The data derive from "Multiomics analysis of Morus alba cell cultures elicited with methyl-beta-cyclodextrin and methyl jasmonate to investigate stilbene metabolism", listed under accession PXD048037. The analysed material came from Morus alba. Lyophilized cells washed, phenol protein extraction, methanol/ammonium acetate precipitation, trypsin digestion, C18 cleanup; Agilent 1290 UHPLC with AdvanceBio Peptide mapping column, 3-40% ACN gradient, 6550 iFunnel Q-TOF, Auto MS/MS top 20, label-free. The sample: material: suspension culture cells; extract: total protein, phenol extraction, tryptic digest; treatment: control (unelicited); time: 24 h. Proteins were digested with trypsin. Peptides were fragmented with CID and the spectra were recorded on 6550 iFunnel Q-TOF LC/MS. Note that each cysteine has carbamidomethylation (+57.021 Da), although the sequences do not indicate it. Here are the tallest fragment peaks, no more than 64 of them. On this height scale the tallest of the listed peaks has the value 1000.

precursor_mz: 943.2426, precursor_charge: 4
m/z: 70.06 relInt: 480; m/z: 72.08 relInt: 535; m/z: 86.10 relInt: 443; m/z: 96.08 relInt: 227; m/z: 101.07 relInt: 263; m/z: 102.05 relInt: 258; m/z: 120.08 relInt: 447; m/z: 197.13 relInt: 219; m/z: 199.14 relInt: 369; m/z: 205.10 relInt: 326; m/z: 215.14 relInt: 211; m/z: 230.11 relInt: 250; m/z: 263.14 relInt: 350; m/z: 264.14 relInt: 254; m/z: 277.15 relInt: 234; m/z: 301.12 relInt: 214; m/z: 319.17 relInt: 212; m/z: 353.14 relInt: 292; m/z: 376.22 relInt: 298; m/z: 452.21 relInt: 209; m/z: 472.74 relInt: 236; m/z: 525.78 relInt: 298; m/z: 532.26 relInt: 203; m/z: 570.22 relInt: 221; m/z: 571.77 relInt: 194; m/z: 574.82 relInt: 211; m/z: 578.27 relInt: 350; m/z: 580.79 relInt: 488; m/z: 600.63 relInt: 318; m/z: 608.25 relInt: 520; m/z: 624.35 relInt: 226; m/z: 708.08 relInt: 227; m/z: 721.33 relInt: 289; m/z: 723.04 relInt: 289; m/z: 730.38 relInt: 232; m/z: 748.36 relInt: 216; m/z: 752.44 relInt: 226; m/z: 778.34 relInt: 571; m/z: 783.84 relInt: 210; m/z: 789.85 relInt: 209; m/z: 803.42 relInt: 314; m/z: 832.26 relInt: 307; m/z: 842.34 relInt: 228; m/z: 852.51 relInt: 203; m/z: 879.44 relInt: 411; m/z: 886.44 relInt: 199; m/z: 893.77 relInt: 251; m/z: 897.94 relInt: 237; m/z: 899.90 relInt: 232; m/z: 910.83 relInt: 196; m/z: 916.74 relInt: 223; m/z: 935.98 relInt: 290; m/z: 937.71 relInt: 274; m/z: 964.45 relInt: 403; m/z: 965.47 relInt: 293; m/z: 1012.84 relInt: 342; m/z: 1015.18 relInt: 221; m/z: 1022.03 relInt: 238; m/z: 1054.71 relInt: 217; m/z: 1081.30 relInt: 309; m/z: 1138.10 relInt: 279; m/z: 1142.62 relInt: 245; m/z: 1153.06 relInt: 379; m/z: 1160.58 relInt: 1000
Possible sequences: {"VVTIDGYTDVAPNNGLQLLQAVVTQPVSVGICGSER": 0.60}
Measured neutral mass: 3768.941 Da
Ions assigned:
608.25	y5
721.33	y6
778.34	y7
532.26	y10(2+)
1160.58	y11
580.79	y11(2+)
964.45	b9
730.38	b7-18
70.06	Imm-P
72.08	Imm-V
86.10	Imm-L/I
101.07	Imm-Q